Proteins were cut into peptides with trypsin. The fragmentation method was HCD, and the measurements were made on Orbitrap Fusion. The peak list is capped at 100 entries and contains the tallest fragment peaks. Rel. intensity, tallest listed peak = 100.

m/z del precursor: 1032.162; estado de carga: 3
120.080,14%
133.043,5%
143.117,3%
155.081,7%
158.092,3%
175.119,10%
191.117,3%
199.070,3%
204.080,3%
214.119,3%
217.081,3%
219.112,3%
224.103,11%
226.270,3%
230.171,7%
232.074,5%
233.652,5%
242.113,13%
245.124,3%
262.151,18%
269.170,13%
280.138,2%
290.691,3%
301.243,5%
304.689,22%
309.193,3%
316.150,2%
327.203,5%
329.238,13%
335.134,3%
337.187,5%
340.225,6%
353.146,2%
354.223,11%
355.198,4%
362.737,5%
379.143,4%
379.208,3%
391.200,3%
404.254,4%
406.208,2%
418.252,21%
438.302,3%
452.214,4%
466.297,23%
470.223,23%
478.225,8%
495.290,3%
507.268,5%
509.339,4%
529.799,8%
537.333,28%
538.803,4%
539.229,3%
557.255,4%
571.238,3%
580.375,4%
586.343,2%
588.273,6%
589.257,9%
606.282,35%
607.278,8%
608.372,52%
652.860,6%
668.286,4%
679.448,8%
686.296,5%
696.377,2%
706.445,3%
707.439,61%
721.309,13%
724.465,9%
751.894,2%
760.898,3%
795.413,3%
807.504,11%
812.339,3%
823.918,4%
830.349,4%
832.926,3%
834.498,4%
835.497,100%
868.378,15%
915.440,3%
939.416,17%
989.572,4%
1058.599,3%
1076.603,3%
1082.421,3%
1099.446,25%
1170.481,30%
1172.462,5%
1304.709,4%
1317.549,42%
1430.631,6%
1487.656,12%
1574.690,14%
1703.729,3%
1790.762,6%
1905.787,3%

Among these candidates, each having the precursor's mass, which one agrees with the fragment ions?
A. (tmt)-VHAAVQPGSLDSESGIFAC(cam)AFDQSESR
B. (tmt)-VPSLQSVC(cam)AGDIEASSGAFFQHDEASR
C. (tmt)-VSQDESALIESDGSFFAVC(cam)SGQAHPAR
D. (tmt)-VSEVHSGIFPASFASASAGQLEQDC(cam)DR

Answer: A

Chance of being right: 0.99
Peak labels: 175.119 [y1] | 262.151 [y2] | 478.225 [y4] | 606.282 [y5] | 721.309 [y6] | 868.378 [y7] | 939.416 [y8] | 1099.446 [y9] | 1170.481 [y10] | 1317.549 [y11] | 1430.631 [y12] | 1487.656 [y13] | 1574.690 [y14] | 1703.729 [y15] | 1790.762 [y16] | 1905.787 [y17] | 329.238 [b1] | 466.297 [b2] | 233.652 [b2^2] | 537.333 [b3] | 269.170 [b3^2] | 608.372 [b4] | 304.689 [b4^2] | 707.439 [b5] | 354.223 [b5^2] | 835.497 [b6] | 418.252 [b6^2] | 989.572 [b8] | 495.290 [b8^2] | 1076.603 [b9] | 538.803 [b9^2] | 1304.709 [b11] | 652.860 [b11^2] | 696.377 [b12^2] | 760.898 [b13^2] | 832.926 [b15^2] | 158.092 [y1-17] | 245.124 [y2-17] | 588.273 [y5-18] | 589.257 [y5-17] | 1082.421 [y9-17] | 1058.599 [b9-18] | 529.799 [b9-18^2] | 586.343 [b10-18^2] | 751.894 [b13-18^2] | 795.413 [b14-18^2] | 823.918 [b15-18^2] | 301.243 [a1] | 438.302 [a2] | 509.339 [a3] | 580.375 [a4] | 679.448 [a5] | 807.504 [a6] | 155.081 [internal-PG] | 191.117 [internal-FA-28] | 199.070 [internal-SE-18] | 204.080 [internal-AC(cam)-28] | 217.081 [internal-SE] | 219.112 [internal-FA] | 224.103 [internal-PGS-18] | 232.074 [internal-AC(cam)] | 242.113 [internal-PGS] | 280.138 [internal-HAA] | 316.150 [internal-SLD] | 355.198 [internal-PGSL] | 379.143 [internal-FAC(cam)] | 379.208 [internal-HAAV] | 470.223 [internal-PGSLD] | 557.255 [internal-PGSLDS] | 120.080 [F immonium] | 133.043 [C(cam) immonium] | 230.171 [whole tag]